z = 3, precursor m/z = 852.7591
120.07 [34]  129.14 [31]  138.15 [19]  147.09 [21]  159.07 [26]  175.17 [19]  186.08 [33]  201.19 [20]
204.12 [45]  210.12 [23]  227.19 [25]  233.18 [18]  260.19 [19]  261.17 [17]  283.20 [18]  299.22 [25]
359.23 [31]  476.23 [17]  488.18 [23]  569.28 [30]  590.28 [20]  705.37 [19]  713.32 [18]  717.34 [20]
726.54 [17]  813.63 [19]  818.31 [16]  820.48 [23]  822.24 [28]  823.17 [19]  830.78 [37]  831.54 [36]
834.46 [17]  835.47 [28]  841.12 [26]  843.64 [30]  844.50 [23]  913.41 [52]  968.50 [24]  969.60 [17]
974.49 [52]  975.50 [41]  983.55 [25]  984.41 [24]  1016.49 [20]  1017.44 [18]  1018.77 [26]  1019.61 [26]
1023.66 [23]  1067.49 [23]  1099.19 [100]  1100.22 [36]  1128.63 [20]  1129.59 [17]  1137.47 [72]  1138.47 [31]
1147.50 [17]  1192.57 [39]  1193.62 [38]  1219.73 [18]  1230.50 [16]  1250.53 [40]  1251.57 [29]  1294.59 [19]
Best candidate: AAIVHNVDSDDLISMGSNDIEVLK with an M+1 precursor (80%) or AAIVHNVDSDDLISMGSN(+0.98)DIEVLK (5%)
Protein's organism: Homo sapiens | Precursor neutral mass: 2555.255 Da (M+1 peak)
Ion assignments (first sequence):
120.07 [34](unassigned)  129.14 [31](y1-H2O)  138.15 [19](unassigned)  147.09 [21](y1)  159.07 [26](unassigned)  175.17 [19](unassigned)  186.08 [33](unassigned)  201.19 [20](unassigned)
204.12 [45](unassigned)  210.12 [23](unassigned)  227.19 [25](unassigned)  233.18 [18](unassigned)  260.19 [19](y2)  261.17 [17](unassigned)  283.20 [18](unassigned)  299.22 [25](unassigned)
359.23 [31](y3)  476.23 [17](unassigned)  488.18 [23](y4)  569.28 [30](b11++)  590.28 [20](unassigned)  705.37 [19](b7)  713.32 [18](unassigned)  717.34 [20](b14-NH3++ or b14-H2O++)
726.54 [17](unassigned)  813.63 [19](unassigned)  818.31 [16](unassigned)  820.48 [23](b8)  822.24 [28](unassigned)  823.17 [19](unassigned)  830.78 [37](unassigned)  831.54 [36](unassigned)
834.46 [17](unassigned)  835.47 [28](unassigned)  841.12 [26](unassigned)  843.64 [30](unassigned)  844.50 [23](unassigned)  913.41 [52](unassigned)  968.50 [24](unassigned)  969.60 [17](unassigned)
974.49 [52](y9)  975.50 [41](unassigned)  983.55 [25](unassigned)  984.41 [24](unassigned)  1016.49 [20](unassigned)  1017.44 [18](unassigned)  1018.77 [26](unassigned)  1019.61 [26](unassigned)
1023.66 [23](y19-H2O++)  1067.49 [23](unassigned)  1099.19 [100](b21++)  1100.22 [36](unassigned)  1128.63 [20](unassigned)  1129.59 [17](unassigned)  1137.47 [72](b11)  1138.47 [31](b11 M+1)
1147.50 [17](unassigned)  1192.57 [39](y11)  1193.62 [38](unassigned)  1219.73 [18](unassigned)  1230.50 [16](unassigned)  1250.53 [40](b12)  1251.57 [29](b12 M+1)  1294.59 [19](unassigned)

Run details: Sample species: Homo sapiens. Proteolysis: trypsin. How were the spectra acquired? On Orbitrap Fusion Lumos, using HCD. The fragment scans are low resolution (about ±0.5 m/z).